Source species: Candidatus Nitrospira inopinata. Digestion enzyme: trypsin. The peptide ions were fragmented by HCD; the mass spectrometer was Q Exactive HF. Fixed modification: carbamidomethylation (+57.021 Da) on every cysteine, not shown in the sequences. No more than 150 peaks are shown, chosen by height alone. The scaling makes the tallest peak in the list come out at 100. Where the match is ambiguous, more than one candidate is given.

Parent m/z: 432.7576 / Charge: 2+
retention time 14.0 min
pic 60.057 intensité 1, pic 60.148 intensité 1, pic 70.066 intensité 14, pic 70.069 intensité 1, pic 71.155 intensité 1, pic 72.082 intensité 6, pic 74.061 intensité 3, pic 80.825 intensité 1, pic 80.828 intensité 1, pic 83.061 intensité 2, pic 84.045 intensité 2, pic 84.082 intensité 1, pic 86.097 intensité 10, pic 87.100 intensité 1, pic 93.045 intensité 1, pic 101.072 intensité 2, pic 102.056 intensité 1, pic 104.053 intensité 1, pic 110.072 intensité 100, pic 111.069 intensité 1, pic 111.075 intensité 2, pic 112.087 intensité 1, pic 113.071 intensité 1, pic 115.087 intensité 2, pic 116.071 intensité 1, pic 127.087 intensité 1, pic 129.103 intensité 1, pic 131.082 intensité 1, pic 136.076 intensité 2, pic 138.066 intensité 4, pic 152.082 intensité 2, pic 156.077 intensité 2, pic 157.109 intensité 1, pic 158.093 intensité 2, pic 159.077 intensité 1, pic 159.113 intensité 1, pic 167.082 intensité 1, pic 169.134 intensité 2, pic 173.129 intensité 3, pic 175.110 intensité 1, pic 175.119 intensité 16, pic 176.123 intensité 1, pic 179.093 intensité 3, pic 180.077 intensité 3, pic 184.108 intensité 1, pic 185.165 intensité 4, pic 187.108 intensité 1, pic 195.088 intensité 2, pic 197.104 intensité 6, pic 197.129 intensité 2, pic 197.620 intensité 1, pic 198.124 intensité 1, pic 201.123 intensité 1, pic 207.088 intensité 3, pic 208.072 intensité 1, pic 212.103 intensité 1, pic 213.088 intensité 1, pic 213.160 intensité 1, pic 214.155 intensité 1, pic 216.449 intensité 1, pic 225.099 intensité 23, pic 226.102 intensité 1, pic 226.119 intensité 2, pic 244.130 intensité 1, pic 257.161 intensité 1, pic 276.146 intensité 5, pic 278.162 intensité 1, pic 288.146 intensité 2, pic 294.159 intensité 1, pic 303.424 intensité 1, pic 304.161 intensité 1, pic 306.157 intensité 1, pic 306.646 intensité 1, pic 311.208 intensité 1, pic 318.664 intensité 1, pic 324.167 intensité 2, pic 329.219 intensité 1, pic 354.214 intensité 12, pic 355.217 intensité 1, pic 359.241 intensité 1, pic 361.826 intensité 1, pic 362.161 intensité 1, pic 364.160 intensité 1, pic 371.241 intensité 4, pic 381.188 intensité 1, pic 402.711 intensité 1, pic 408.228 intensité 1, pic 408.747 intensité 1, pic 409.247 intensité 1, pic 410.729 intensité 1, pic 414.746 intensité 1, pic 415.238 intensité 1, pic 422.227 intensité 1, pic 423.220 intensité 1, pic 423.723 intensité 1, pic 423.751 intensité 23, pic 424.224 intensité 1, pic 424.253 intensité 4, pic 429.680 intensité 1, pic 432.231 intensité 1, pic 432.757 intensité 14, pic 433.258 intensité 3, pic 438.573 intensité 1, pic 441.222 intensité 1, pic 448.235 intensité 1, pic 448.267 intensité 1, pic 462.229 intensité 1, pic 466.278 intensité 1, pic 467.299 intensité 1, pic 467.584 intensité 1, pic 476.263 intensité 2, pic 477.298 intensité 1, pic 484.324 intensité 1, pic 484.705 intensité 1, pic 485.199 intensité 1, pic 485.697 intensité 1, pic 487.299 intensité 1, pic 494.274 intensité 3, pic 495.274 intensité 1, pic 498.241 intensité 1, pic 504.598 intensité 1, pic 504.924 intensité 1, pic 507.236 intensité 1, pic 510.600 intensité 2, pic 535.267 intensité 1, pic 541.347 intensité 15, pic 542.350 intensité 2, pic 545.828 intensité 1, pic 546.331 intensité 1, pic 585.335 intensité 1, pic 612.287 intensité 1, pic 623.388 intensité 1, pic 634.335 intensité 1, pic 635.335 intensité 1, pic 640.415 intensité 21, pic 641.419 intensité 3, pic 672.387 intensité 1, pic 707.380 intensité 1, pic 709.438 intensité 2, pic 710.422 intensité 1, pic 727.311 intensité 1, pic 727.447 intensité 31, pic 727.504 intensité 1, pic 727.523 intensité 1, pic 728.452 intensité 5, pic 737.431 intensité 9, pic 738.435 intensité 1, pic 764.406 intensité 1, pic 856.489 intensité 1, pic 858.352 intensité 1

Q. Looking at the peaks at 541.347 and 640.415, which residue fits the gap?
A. Peak-to-peak difference 99.068; matches valine (V), residue mass 99.068.

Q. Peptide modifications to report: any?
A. Negative.

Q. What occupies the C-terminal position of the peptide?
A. R, that is, arginine.

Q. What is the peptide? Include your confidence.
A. HSVGLPVR [near certain, 99%]

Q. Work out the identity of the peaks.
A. y1+ at 175.119 | y3+ at 371.241 | y4+ at 484.324 | y5+ at 541.347 | y6+ at 640.415 | y7+ at 727.447 | b2+ at 225.099 | b3+ at 324.167 | b4+ at 381.188 | b5+ at 494.274 | y1-H2O+ at 157.109 | y1-NH3+ at 158.093 | y2-NH3+ at 257.161 | y3-NH3+ at 354.214 | y4-NH3+ at 467.299 | y6-NH3+ at 623.388 | y7-H2O+ at 709.438 | y7-NH3+ at 710.422 | b2-H2O+ at 207.088 | b3-H2O+ at 306.157 | b5-H2O+ at 476.263 | b7-H2O+ at 672.387 | a2+ at 197.104 | a5+ at 466.278 | prec-H2O++ at 423.751 | prec++ at 432.757 | internal SV-CO at 159.113 | internal PV-CO at 169.134 | internal SV at 187.108 | internal PV at 197.129 | internal SVG-H2O at 226.119 | internal SVG at 244.130 | immonium P at 70.066 | immonium V at 72.082 | immonium L/I at 86.097 | immonium H at 110.072 | immonium R-NH3 at 112.087 | immonium L/I isotope at 87.100 | immonium H isotope at 111.075 | y1+ isotope at 176.123 | b2+ isotope at 226.102 | y3-NH3+ isotope at 355.217 | prec-H2O++ isotope at 424.253 | prec++ isotope at 433.258 | b5+ isotope at 495.274 | y5+ isotope at 542.350 | y6+ isotope at 641.419 | y7+ isotope at 728.452
Likely co-fragmented peptide: LVPQMDGGGHER, charge 3, m/z 432.54; its peaks: b2+ at 213.160 | y2+ at 304.161 | y3+ at 441.222 | y4+ at 498.241 | y6+ at 612.287 | y7+ at 727.311 | y8+ at 858.352